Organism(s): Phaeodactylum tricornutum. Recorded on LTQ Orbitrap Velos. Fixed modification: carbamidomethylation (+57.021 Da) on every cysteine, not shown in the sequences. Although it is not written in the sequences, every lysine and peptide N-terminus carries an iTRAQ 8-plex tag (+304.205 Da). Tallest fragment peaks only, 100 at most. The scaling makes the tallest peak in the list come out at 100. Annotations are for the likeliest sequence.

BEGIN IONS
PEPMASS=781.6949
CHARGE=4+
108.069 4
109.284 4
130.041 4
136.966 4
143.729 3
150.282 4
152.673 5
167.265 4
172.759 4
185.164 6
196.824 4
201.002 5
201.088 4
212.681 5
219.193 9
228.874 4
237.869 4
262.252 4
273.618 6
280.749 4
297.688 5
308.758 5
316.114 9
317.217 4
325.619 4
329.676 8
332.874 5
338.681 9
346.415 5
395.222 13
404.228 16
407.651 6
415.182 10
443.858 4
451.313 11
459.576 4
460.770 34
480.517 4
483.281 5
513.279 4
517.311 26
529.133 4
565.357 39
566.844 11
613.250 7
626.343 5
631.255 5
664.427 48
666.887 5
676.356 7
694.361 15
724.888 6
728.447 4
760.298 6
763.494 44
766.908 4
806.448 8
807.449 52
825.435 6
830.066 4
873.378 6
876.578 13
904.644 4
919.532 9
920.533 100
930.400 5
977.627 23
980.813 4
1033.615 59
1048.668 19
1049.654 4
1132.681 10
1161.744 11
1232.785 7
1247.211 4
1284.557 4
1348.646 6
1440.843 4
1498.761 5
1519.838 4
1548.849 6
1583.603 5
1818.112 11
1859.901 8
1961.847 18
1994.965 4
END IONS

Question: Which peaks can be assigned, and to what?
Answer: 201.09: int AE | 316.11: int AED | 415.18: int VAED | 451.31: y1 | 565.36: y2 | 664.43: y3 | 676.36: b4-H2O | 694.36: b4 | 763.49: y4 | 807.45: b5 | 876.58: y5 | 920.53: b6 | 977.63: y6 | 1033.62: b7 | 1048.67: y7 | 1049.65: y7 M+1 | 1132.68: b8 | 1161.74: y8 | 1232.79: y9

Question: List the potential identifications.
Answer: SQSSLLIVAEDVESEALATLVVNK
How sure: 0.99

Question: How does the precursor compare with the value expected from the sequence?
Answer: The calculated value is m/z 781.6957, and the resulting error is -1.0 ppm.

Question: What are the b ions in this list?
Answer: b4, b5, b6, b7 and b8.

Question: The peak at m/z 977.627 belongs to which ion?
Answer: You are looking at y6 at m/z 977.627, which corresponds to the last 6 residues (TLVVNK), charge 1+.